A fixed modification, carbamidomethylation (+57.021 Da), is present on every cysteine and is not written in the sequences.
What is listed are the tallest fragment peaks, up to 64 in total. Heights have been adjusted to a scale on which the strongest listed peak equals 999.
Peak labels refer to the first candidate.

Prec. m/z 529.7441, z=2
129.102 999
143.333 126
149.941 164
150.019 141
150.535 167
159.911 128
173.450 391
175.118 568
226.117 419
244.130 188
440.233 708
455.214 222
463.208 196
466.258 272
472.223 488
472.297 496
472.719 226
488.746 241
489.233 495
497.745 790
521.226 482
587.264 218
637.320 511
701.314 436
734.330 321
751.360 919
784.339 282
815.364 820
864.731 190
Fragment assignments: 751.36 y6-CH4SO, 815.36 y6, 497.75 precursor-CH4SO^2, 440.23 y3, 175.12 y1, 637.32 y5-CH4SO, 472.22 b4, 521.23 precursor-NH3^2, 701.31 y5, 226.12 b2-H2O, 587.26 y4, 244.13 b2
Candidate: DKNNM(+15.99)QHR (prob. 0.99)
Chemical formula: C40H67N17O15S; Calculated monoisotopic mass: 1057.4723 Da; Mass error: +1.2 ppm; Matched intensity: 56%; Organism: Homo sapiens; Observed mass: 1057.474 Da; Order taken from the database: D1-K2, Q6-H7

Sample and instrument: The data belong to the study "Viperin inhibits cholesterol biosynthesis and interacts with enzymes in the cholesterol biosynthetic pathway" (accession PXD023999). Sampled organism(s): Homo sapiens. Recorded for this sample: strain: HEK293T; material: cells; genotype: 3x-FLAG-viperin overexpression; treatment: anti-FLAG pull-down; extract: anti-FLAG immunoprecipitation. The proteins were cleaved with trypsin. Spectra from Orbitrap Fusion, fragmentation method HCD.